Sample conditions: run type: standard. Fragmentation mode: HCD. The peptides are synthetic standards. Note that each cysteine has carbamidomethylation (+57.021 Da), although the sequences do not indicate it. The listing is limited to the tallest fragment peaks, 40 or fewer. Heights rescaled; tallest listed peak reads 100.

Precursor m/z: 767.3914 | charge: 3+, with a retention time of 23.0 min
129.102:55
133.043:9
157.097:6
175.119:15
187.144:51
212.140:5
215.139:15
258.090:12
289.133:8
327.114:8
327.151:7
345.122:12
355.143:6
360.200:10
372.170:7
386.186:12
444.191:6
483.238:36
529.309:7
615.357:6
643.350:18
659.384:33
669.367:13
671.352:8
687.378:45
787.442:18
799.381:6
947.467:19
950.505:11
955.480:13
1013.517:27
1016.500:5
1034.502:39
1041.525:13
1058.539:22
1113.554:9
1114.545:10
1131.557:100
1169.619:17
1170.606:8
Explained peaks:
175.119: y1 +R
360.200: y3 +GQ
787.442: y7
947.467: y8 +C
1034.502: y9 +S
1131.557: y10 +P
215.139: b2 +TL
529.309: b5 +ASR
687.378: b7 +GT
1041.525: b10 +PPC
1169.619: b11 +K
671.352: y6-NH3
1016.500: y9-H2O
1113.554: y10-H2O
955.480: y17-H2O(2+)
669.367: b7-H2O
187.144: a2
659.384: a7
1013.517: a10
258.090: internal PC
289.133: internal CK
327.114: internal PSC-H2O
345.122: internal PSC
355.143: internal PPC
386.186: internal PCK
444.191: internal PSCV
483.238: internal PPCK
133.043: imm C(cam)
Best hit: TLASRGTPPCKPSCVSQLGQR (prob. 0.99)
Modified residues: only the fixed ones; Formula: C94H162N32O31S2; Calculated monoisotopic mass: 2299.1525 Da; Mass error: -0.1 ppm; Intensity explained: 78%; Bond coverage: 10 of 20